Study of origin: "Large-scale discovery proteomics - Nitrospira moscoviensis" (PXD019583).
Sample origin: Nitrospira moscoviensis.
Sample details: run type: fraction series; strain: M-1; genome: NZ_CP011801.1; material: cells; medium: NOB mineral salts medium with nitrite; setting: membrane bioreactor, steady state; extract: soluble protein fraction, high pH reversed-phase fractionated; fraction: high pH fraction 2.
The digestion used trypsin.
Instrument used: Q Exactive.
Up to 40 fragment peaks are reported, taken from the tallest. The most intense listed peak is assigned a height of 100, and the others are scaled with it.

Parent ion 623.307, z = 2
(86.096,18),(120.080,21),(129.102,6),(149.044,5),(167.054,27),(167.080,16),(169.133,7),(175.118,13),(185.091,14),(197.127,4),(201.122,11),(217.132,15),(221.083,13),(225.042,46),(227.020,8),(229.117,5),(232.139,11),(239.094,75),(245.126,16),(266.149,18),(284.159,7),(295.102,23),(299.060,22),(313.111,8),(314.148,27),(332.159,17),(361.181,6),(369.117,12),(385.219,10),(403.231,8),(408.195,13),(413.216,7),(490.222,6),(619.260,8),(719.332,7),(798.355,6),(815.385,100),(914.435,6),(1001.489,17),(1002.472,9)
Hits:
- FPSVPVEEEGR | 0.99
PTMs: none | Chemical formula: C55H84N14O19 | Intensity explained: 55% | Bond coverage: 8 of 10 | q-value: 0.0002 | Protein: DUF1722 domain-containing protein (NITMOv2_0145, A0A0K2G6M9) | Residues: 150-160 | Organism: Nitrospira moscoviensis | Observed mass: 1244.599 Da | Residues whose order the peaks leave open: F1-P2, P5-V6
Marked peaks:
120.080 → imm(F)
167.080 → int PS-H2O
169.133 → int VP-CO
175.118 → y1
185.091 → int PS
197.127 → int VP
201.122 → int VE-CO
217.132 → a2
229.117 → int VE
232.139 → y2
245.126 → b2
266.149 → int PSV-H2O
284.159 → int PSV
314.148 → b3-H2O
332.159 → b3
361.181 → y3
408.195 → y7++
413.216 → b4-H2O
490.222 → y4
619.260 → y5
798.355 → y7-NH3
815.385 → y7
1001.489 → y9